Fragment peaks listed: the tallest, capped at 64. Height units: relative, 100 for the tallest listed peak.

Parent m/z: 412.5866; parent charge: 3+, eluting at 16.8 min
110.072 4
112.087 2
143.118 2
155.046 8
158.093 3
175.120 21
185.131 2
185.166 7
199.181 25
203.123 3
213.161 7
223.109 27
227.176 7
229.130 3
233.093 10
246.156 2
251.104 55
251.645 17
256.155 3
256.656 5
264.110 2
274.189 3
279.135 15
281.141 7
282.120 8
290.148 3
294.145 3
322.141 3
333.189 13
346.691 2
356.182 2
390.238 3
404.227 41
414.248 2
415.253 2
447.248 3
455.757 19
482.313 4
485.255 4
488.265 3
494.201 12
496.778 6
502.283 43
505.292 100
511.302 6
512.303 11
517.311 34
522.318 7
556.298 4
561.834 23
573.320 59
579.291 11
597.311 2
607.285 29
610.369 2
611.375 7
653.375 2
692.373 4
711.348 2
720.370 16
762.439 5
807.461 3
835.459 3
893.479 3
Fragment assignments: 175.120 -> y1, 522.318 -> y4, 390.238 -> y6 2+, 455.757 -> y7 2+, 505.292 -> y8 2+, 561.834 -> y9 2+, 227.176 -> b2, 158.093 -> y1-NH3, 762.439 -> y6-NH3, 893.479 -> y7-NH3, 447.248 -> y7-NH3 2+, 496.778 -> y8-NH3 2+, 199.181 -> a2, 488.265 -> int VMTR, 110.072 -> immonium H, 112.087 -> immonium R-NH3
Peptide call: LIVMTRPHLR (0.99)
Modifications: none | Calculated monoisotopic mass: 1234.7332 Da | Share of listed intensity explained: 31% | Cleavages seen: 6 of 9 | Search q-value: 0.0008
Probable second peptide in the scan: GSHPDIIIASAR/3 at m/z 412.90, with 246.156 -> y2, 282.120 -> b3, 333.189 -> y3, 404.227 -> y4, 494.201 -> b5, 517.311 -> y5, 607.285 -> b6, 720.370 -> b7

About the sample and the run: Organisms in this study: Nitratidesulfovibrio vulgaris str. Hildenborough and Methanococcus maripaludis S2. The sample: material: whole cells; medium: CCMA medium, anaerobic, 37 °C; time: stationary phase. Proteins were digested with trypsin. Measured on Orbitrap Exploris 480 (HCD).